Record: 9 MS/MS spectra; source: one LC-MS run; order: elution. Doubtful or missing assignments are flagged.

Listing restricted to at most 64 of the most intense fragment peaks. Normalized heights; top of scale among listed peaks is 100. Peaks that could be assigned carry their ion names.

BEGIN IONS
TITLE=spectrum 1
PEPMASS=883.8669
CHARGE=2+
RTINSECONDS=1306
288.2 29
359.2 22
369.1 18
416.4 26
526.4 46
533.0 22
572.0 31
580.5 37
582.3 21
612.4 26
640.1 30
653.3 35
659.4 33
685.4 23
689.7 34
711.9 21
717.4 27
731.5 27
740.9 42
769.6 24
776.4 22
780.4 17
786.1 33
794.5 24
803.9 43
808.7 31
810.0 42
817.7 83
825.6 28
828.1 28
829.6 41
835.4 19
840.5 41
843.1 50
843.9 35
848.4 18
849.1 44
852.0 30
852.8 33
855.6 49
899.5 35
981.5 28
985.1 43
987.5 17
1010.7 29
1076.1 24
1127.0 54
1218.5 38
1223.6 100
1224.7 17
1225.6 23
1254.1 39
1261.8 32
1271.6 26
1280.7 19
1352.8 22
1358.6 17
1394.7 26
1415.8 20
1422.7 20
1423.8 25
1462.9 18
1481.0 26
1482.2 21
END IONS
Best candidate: no confident match
Observed mass: 1765.719 Da

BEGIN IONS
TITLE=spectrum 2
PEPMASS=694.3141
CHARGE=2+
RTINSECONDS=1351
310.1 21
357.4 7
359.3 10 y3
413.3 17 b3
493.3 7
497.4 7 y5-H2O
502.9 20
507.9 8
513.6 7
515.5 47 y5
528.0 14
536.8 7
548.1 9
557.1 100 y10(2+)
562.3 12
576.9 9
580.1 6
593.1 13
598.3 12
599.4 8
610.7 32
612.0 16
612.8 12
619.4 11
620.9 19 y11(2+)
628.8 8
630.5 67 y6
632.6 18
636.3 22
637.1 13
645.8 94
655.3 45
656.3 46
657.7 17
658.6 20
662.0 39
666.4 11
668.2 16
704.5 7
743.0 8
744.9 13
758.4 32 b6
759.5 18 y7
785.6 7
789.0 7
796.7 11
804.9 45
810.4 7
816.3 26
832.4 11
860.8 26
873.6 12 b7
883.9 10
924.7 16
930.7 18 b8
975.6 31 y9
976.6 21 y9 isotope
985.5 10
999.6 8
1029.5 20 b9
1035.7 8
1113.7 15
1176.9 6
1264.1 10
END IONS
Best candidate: FQHDTEN[Deamidated]GVSPR, 0.99
Elemental formula: C58H86N18O22
Monoisotopic mass: 1386.6164 Da
Precursor mass error: -2.0 ppm
Intensity explained: 34%
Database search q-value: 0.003
Observed mass: 1386.614 Da
Order not fixed by the main ion series: D4-T5, S10-R12

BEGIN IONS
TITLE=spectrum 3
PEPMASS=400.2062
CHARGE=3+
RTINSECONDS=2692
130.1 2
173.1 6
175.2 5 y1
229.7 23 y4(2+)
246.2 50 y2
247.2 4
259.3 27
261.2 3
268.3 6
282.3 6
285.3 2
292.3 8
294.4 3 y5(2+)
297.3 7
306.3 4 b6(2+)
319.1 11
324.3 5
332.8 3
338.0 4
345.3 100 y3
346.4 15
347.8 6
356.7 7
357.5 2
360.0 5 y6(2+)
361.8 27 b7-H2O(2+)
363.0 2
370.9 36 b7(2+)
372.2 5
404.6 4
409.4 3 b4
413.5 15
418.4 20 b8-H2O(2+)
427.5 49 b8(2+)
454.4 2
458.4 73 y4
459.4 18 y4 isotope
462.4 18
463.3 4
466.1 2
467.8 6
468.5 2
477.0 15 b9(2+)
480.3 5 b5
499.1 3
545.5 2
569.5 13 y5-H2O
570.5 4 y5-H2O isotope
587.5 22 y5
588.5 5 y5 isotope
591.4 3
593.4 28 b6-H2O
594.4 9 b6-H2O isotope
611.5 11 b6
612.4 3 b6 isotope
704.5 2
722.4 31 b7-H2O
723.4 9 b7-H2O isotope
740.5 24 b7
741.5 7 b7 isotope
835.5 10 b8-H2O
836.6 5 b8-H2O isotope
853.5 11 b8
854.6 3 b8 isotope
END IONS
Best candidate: EAHAAMELVAR with an M+1 precursor, 0.99
Elemental formula: C50H84N16O16S
Monoisotopic mass: 1196.5972 Da
Intensity explained: 76%
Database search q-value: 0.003
Organism: Haloferax volcanii
Observed mass: 1197.597 Da (M+1 peak)
Order not fixed by the main ion series: E1-A4

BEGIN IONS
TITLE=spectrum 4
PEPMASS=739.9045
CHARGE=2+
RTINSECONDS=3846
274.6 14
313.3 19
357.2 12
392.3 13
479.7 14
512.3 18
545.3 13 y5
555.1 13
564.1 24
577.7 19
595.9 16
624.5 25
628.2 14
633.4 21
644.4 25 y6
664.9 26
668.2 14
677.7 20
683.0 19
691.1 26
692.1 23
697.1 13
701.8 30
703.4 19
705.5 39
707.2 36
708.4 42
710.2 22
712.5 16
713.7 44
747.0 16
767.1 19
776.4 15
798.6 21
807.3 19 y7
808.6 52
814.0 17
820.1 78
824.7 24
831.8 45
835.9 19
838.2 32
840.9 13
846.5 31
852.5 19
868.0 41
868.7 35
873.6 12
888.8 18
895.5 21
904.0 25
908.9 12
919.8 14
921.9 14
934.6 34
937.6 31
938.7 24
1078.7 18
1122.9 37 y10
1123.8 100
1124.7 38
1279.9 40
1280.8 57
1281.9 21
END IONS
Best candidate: AKGVSVEYVEAAVR with an M+1 precursor, 0.60
Observed mass: 1477.794 Da (M+1 peak)

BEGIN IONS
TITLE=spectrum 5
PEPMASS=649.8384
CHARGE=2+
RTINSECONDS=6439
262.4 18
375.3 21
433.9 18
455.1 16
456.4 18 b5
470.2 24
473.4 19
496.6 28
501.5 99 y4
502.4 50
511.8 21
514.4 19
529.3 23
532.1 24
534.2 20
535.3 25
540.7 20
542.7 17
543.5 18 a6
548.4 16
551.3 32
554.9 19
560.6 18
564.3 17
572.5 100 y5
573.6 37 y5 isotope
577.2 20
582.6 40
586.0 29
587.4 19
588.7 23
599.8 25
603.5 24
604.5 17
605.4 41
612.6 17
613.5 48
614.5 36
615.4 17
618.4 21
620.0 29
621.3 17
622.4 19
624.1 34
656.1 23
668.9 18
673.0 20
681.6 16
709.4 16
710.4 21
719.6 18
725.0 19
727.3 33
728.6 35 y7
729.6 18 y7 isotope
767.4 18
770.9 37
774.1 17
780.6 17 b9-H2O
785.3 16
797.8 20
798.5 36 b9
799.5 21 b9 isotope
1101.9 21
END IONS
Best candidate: VVAADDGVAPQTR, 0.45
Observed mass: 1297.662 Da

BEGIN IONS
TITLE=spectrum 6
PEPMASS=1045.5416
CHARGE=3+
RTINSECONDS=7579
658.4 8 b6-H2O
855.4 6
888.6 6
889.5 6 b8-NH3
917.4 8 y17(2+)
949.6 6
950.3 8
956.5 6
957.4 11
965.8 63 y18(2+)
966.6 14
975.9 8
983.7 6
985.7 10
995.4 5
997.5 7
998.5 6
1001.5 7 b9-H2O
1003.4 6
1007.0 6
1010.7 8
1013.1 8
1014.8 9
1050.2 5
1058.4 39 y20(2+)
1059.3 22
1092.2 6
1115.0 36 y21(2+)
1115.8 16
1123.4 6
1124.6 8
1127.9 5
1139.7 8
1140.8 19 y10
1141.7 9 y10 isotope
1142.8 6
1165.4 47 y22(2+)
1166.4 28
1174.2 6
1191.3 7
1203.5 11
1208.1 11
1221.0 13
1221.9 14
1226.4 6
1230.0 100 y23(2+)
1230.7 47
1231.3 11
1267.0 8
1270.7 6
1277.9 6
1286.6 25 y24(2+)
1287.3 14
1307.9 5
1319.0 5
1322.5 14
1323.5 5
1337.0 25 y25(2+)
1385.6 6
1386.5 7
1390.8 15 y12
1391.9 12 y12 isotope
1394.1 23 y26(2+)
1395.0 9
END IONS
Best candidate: TFVNTIETIANPAN[Deamidated]ASVHLGSFYHLAFAK, 0.50 or TFVNTIETIAN[Deamidated]PANASVHLGSFYHLAFAK, 0.30 or TFVNTIETIANPANASVHLGSFYHLAFAK with an M+1 precursor, 0.05
Observed mass: 3133.603 Da

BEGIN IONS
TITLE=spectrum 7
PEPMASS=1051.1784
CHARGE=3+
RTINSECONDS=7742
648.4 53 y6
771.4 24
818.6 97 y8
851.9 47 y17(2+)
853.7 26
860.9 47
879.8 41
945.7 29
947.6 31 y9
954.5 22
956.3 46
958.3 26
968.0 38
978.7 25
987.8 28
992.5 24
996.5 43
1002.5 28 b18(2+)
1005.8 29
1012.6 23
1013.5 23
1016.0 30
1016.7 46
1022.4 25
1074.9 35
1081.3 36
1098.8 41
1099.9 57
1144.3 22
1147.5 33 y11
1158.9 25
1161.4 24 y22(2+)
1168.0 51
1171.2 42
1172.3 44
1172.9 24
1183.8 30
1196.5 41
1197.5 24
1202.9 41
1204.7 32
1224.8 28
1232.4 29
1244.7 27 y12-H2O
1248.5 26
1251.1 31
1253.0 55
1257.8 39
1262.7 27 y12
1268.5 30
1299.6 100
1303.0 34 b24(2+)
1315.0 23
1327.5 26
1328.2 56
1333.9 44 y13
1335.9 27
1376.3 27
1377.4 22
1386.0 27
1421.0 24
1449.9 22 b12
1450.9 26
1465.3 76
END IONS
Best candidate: VITNRMDIDEFDPSAIADVTEGLTGSDLR with an M+1 precursor, 0.45 or VITN[Deamidated]RMDIDEFDPSAIADVTEGLTGSDLR, 0.30
Observed mass: 3150.513 Da (M+1 peak)

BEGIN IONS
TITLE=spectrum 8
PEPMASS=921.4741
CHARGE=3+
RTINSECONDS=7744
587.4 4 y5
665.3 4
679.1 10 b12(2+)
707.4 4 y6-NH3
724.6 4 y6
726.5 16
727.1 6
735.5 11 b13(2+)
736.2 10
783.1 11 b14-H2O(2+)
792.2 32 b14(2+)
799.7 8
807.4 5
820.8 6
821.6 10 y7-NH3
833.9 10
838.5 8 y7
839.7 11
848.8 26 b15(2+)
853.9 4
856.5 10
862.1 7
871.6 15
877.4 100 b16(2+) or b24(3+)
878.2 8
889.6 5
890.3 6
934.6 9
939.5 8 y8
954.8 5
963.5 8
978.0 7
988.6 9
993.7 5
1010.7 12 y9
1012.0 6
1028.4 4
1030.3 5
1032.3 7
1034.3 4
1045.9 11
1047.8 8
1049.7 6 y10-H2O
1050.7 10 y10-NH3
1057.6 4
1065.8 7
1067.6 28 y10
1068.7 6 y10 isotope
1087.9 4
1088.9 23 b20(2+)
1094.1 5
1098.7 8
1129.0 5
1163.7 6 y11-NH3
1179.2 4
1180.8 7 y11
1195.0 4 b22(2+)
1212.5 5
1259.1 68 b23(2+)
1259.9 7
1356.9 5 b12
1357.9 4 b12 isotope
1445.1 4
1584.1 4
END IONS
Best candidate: SIDDISLIRDEVILIGATNHPDQLD, 0.99
Elemental formula: C119H196N32O43
Monoisotopic mass: 2761.4134 Da
Precursor mass error: -4.7 ppm
Intensity explained: 60%
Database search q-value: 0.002
Observed mass: 2761.400 Da
Order not fixed by the main ion series: S1-V12, P21-D22, L24-D25

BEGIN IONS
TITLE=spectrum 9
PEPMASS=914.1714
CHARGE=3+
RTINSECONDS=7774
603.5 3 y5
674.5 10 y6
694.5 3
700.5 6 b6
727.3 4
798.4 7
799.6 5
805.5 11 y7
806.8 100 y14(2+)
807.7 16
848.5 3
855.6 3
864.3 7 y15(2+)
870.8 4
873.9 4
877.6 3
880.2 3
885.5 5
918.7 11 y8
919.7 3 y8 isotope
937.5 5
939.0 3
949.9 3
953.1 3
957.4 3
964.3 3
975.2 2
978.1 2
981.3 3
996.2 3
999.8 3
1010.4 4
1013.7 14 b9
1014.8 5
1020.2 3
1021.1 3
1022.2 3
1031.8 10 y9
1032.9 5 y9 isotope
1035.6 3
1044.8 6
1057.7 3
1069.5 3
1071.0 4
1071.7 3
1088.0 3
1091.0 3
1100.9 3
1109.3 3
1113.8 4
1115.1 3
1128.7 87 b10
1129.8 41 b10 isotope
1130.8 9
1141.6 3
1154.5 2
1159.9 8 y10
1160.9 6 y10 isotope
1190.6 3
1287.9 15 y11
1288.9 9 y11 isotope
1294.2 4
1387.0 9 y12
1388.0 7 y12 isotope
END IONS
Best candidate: LFARPDVVDDPKVQQLLMALESVR with an M+1 precursor, 0.55 or LFARPDVVDDPKVQ[Deamidated]QLLMALESVR, 0.25 or LFARPDVVDDPKVQQ[Deamidated]LLMALESVR, 0.20
Organism: Haloferax volcanii
Observed mass: 2739.492 Da (M+1 peak)

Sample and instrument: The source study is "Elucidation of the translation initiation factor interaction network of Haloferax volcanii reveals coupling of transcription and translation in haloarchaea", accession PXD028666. Derived from Haloferax volcanii. The study maps the protein-protein interaction network of archaeal translation initiation factors and RNA polymerase subunits in Haloferax volcanii. N-terminally His6-tagged baits were overproduced in deletion or wild-type strains, affinity isolated under high salt, and co-isolated proteins identified by LC-MS/MS, with DHFR-overproducing and empty-vector strains as negative controls, in three biological replicates. Nickel-chelating Sepharose affinity eluates dialyzed, trypsin digested, C18 desalted; nanoLC on 50 cm C18 column, Orbitrap Velos Pro, data-dependent CID or HCD MS/MS; Proteome Discoverer SEQUEST search. The sample: material: cytoplasmic extract, nickel affinity eluate; extract: His6-tag co-affinity isolation, tryptic digest. Enzyme used for proteolysis: trypsin. Acquisition details: instrument LTQ Orbitrap Velos, fragmentation CID. MS2 resolution: low (0.5 m/z tolerance).